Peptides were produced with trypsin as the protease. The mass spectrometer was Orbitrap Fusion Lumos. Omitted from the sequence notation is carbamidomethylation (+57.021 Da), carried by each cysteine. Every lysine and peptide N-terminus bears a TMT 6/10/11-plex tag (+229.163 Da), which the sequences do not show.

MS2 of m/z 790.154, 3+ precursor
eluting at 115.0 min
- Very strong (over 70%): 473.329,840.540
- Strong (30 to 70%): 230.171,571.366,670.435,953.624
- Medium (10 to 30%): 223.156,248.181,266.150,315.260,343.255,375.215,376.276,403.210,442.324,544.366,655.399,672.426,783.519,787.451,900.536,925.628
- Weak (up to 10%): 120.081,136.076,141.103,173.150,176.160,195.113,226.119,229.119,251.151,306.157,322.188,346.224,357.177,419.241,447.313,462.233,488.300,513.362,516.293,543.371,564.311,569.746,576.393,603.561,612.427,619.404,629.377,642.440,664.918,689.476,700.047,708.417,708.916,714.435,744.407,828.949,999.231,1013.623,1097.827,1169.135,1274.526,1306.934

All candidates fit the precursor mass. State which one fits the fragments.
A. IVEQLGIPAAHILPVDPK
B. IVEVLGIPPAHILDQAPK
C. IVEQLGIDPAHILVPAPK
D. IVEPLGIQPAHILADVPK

Option B: IVEVLGIPPAHILDQAPK.

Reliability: 0.99
Ions assigned: 195.113 internal PP | 223.156 internal HI-CO | 229.119 internal VE | 230.171 tag ion | 251.151 internal HI | 266.150 internal PPA | 306.157 internal PAH | 315.260 a1 | 322.188 internal AHI | 343.255 b1 | 357.177 internal LDQ | 376.276 y1 | 403.210 internal PPAH | 419.241 internal PAHI | 442.324 b2 | 473.329 y2 | 516.293 internal PPAHI | 543.371 a3 | 544.366 y3 | 571.366 b3 | 629.377 internal PPAHIL | 642.440 a4 | 655.399 y4-NH3 | 670.435 b4 | 672.426 y4 | 708.417 y11++ | 708.916 y11++ iso1 | 783.519 b5 | 787.451 y5 | 840.540 b6 | 900.536 y6 | 925.628 a7 | 953.624 b7 | 1013.623 y7